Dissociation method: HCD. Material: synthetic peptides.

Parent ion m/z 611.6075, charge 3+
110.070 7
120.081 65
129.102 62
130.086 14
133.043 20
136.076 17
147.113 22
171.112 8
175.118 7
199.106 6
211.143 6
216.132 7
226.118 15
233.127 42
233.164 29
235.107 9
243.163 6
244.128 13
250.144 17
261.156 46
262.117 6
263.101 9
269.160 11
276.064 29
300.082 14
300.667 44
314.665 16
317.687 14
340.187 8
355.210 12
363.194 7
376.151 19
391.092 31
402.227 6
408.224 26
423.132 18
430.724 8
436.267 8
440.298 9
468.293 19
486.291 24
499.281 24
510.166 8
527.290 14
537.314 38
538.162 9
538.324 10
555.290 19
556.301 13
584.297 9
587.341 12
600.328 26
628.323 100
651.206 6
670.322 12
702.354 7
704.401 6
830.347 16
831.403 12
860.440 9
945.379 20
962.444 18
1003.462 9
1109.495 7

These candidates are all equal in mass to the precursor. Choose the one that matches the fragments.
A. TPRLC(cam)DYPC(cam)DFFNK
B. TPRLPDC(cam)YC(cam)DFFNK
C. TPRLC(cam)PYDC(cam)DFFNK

C fits best.

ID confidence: 99%
Annotated peaks:
b5: 628.323
F immonium: 120.081
y1-H2O: 129.102
y2: 261.156
DC(cam)D internal: 391.092
a5: 600.328
y3: 408.224
y1: 147.113
y7: 945.379
C(cam) immonium: 133.043
y4: 555.290
b4: 468.293
PYD internal: 376.151
C(cam)DF internal: 423.132
Y immonium: 136.076
b5 2+: 314.665
y6: 830.347
y1-NH3: 130.086
y2-NH3: 244.128
y5: 670.322
b3: 355.210
a4: 440.298
b8: 1003.462
DC(cam)DF internal: 538.162
a2: 171.112
b6 2+: 363.194
PYDC(cam)D internal: 651.206
b2: 199.106